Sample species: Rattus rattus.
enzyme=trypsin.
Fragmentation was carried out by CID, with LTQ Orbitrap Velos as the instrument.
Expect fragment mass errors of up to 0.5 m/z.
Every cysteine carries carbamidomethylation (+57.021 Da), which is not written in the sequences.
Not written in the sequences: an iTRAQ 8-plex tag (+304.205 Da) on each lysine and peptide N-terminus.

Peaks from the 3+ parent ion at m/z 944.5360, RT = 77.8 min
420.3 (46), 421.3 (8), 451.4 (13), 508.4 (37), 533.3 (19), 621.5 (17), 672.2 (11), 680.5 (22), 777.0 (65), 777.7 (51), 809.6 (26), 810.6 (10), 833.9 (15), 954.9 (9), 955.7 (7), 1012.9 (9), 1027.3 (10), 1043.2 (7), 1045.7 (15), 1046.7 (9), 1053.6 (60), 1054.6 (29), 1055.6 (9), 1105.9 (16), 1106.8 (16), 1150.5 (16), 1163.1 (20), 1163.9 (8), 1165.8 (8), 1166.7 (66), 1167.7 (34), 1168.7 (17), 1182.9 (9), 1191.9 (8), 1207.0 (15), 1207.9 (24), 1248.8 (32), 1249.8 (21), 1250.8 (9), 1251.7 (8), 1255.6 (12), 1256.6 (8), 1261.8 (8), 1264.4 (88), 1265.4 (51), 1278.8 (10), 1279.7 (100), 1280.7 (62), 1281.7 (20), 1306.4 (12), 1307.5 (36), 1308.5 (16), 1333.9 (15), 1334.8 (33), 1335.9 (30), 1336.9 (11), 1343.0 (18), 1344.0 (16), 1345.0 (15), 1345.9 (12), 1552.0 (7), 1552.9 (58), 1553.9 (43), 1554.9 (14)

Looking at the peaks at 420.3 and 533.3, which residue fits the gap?
They sit 113.0 apart, and that matches leucine or isoleucine (L/I) (residue mass 113.1).

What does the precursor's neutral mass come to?
M = (m/z − 1.00728) × 3 = 2830.586 Da.

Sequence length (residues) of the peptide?
Peptide length = 16 residues.

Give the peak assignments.
* 420.3 = b1+
* 421.3 = b1+ isotope
* 451.4 = y1+
* 508.4 = y2+
* 533.3 = b2+
* 621.5 = y3+
* 672.2 = y6++
* 680.5 = b3+
* 777.0 = y8++
* 809.6 = b4+
* 810.6 = b4+ isotope
* 833.9 = y9++
* 954.9 = y11++
* 1053.6 = y4+ or b6+
* 1150.5 = y14++
* 1163.1 = b14++
* 1165.8 = y5-NH3+
* 1166.7 = b7+
* 1167.7 = b7+ isotope
* 1182.9 = y5+
* 1207.0 = y15++
* 1261.8 = b8-H2O+
* 1279.7 = b8+
* 1280.7 = b8+ isotope
* 1343.0 = y6+
* 1344.0 = y6+ isotope
* 1552.9 = y8+
* 1553.9 = y8+ isotope

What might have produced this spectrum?
DLFEDELIPLCEKIGK
Conf.: 0.99